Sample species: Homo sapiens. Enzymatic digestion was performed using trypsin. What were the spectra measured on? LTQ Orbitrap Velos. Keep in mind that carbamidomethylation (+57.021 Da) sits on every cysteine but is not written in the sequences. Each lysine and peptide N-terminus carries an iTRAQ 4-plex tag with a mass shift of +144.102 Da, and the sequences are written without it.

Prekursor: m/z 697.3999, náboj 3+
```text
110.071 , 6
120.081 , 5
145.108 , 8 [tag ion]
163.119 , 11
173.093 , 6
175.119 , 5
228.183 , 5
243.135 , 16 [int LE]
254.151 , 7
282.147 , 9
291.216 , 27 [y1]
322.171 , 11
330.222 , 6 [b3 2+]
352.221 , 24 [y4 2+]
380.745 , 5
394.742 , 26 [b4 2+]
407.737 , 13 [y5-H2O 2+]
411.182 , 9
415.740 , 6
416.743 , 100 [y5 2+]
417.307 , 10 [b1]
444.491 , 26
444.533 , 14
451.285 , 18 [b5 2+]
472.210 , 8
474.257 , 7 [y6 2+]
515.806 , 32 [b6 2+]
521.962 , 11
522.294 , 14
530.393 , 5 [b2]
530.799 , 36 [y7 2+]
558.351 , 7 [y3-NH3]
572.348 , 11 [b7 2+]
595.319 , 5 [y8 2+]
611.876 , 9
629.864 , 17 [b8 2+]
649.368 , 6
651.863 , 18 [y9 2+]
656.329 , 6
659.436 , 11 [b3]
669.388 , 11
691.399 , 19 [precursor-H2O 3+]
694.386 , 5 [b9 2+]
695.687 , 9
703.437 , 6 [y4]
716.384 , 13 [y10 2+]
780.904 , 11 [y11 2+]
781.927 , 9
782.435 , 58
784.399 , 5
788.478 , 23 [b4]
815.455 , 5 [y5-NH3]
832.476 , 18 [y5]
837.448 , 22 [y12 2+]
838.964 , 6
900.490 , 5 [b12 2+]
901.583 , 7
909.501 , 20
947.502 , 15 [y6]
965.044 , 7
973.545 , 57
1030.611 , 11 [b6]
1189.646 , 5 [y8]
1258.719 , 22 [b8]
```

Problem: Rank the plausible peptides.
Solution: KLEELELDEQQRK
Certainty: 0.99

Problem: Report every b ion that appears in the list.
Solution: b1, b2, b3, b4, b5, b6, b7, b8, b9 and b12.

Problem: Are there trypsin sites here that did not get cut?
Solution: 2 missed, following K1 and R12.